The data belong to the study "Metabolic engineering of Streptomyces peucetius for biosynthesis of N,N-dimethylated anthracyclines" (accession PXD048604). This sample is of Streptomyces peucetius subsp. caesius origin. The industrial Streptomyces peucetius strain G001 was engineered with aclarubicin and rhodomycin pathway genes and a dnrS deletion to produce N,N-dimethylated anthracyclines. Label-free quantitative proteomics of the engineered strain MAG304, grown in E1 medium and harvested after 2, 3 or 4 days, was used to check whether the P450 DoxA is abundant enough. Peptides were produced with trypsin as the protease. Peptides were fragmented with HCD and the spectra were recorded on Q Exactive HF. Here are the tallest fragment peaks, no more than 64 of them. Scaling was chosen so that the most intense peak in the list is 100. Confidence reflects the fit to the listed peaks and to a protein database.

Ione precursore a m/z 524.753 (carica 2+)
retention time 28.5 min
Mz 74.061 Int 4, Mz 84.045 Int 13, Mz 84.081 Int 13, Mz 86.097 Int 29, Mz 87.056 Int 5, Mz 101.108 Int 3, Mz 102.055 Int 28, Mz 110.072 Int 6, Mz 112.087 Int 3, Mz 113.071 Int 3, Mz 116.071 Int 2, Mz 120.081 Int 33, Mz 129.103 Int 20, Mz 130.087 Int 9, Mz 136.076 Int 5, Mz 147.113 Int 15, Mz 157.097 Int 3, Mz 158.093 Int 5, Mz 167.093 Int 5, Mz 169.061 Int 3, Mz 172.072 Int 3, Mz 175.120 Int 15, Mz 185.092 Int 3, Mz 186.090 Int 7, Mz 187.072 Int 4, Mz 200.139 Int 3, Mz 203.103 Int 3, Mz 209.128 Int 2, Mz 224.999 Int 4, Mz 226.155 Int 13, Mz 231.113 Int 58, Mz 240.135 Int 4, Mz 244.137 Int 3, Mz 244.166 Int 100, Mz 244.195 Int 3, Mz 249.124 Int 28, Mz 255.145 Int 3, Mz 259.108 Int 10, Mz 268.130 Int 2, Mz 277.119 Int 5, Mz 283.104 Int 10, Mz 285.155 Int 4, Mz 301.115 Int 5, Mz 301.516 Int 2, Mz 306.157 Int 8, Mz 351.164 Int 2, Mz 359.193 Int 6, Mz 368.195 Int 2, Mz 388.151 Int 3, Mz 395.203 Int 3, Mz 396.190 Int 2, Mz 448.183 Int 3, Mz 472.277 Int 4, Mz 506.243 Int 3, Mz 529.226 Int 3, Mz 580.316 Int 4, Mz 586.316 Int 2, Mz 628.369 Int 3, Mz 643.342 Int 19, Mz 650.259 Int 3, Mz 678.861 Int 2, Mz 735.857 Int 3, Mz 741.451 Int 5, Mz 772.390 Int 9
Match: EFEGNLDPK [99%]
Molecular formula: C46H69N11O17; Monoisotopic mass: 1047.4873 Da; Explained intensity: 67%; Backbone bonds with an ion: 7 of 8; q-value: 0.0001; Source protein: Multifunctional oxoglutarate decarboxylase/oxoglutarate dehydrogenase thiamine pyrophosphate-binding subunit/dihydrolipoyllysine-residue succinyltransferase subunit (OGH68_24680, A0ABY6IBF5); Position in protein: 603-611
Matched peaks:
84.045: Imm-E-18
84.081: Imm-K-17
86.097: Imm-L/I
87.056: Imm-N
101.108: Imm-K
102.055: a1
120.081: Imm-F
129.103: y1-18
130.087: y1-17
147.113: y1
169.061: internal-EG-18
172.072: internal-GN
187.072: internal-EG
226.155: y2-18
244.166: y2
249.124: a2
259.108: b2-18
277.119: b2
283.104: internal-EGN-18
285.155: internal-GNL
301.115: internal-EGN
359.193: y3
388.151: b3-18
448.183: internal-FEGN
472.277: y4
586.316: y5
643.342: y6
772.390: y7